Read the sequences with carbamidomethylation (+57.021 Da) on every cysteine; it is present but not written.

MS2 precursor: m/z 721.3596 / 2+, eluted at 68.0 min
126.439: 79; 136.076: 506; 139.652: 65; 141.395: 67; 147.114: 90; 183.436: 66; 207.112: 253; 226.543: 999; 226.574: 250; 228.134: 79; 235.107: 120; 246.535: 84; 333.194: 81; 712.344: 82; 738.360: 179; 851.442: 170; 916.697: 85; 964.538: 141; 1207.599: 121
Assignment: YANELINYQWK
Confidence in the match: 0.99
Modified residues: none | Calculated monoisotopic mass: 1440.7038 Da | Error: +0.6 ppm | Cleavages seen: 6 of 10 | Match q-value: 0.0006 | Stretches of unproven order: Y1-A2, N3-E4, N7-Q9
Ion assignments:
y_1: 147.114
y_2: 333.194
y_5: 738.360
y_6: 851.442
y_7: 964.538
y_9: 1207.599
b_2: 235.107
a_2: 207.112
prec-H2O++: 712.344
int(IN): 228.134
imm(Y): 136.076

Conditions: Conditions of this sample: organism: Fervidobacterium sp; strain: DSM 21710; genome: CP126500. Protease used: trypsin. Run on Orbitrap Exploris 480.